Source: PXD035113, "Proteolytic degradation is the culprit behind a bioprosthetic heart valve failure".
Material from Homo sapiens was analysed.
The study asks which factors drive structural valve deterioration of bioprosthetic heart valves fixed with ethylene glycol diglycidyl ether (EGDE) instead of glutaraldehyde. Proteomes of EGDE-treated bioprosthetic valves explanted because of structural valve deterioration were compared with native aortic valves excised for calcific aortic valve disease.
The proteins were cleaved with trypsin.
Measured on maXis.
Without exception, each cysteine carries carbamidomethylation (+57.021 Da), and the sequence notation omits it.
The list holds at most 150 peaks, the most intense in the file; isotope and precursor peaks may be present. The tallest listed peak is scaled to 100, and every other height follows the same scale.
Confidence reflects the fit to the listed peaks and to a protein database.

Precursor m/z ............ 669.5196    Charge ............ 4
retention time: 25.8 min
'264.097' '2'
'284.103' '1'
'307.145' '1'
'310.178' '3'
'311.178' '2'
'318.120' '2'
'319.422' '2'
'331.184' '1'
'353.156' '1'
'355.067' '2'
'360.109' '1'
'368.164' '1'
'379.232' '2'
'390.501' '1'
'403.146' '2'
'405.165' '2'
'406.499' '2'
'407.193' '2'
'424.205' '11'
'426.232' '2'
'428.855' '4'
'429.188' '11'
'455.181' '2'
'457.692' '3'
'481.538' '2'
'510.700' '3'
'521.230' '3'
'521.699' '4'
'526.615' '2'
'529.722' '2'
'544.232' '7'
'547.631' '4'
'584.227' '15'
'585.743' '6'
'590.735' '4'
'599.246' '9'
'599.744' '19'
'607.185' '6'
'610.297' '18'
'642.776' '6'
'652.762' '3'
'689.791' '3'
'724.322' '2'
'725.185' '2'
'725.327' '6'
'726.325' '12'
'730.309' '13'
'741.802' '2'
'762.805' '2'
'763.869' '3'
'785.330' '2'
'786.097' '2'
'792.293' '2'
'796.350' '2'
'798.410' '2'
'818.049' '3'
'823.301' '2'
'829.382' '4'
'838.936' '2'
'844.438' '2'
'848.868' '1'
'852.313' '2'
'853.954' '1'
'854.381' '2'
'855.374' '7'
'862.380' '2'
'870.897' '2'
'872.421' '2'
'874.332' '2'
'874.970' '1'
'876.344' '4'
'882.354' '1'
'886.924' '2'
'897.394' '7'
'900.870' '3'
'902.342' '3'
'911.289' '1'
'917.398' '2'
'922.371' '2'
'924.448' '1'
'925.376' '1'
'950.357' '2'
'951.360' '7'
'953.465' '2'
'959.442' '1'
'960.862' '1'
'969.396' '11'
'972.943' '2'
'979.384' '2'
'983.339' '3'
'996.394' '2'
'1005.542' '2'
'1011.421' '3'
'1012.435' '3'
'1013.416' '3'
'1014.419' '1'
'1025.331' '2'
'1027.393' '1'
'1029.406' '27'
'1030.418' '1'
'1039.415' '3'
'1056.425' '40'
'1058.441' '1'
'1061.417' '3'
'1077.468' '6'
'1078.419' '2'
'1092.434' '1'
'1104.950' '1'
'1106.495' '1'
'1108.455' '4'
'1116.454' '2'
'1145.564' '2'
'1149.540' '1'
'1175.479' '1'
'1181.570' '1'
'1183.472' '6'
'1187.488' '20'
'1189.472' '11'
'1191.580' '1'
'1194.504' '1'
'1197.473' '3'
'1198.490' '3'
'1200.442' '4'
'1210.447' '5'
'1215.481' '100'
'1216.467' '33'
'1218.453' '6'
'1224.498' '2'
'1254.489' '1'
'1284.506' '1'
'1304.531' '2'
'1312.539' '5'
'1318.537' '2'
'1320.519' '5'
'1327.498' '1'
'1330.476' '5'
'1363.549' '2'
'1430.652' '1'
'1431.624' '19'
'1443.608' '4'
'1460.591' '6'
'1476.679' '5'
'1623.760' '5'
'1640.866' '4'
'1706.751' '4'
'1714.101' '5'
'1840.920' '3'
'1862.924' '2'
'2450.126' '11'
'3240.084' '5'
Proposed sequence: HQSACKDSDWPFCSDEDWNYK (0.99)
Modifications: only the fixed ones
Formula: C115H155N31O40S2
Backbone bonds with an ion: 13 of 20
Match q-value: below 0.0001
Source protein: Fibrinogen alpha chain (FGA, P02671)
Protein positions: 43-63
Protein's organism: Homo sapiens
Order not fixed by the main ion series: H1-S3, A4-C5, K6-S8, W18-N19, Y20-K21
Identified fragments: 284.103 = b5-NH3++, 310.178 = y2+, 311.178 = y2+ 13C, 353.156 = b3+, 405.165 = b7-H2O++, 407.193 = y3-NH3+, 457.692 = b8++, 584.227 = b5+, 599.246 = b10-H2O++, 599.744 = b10-NH3++, 610.297 = y4+, 725.327 = y5+, 730.309 = b12++, 854.381 = y6+, 902.342 = b15-H2O++, 969.396 = y7+, 1029.406 = b9+, 1030.418 = b9+ 13C, 1039.415 = y8-NH3+, 1056.425 = y8+, 1183.472 = b19++, 1187.488 = a10+, 1197.473 = b10-H2O+, 1215.481 = b10+, 1216.467 = y9+, 1312.539 = b11+, 1363.549 = y10+, 1460.591 = y11+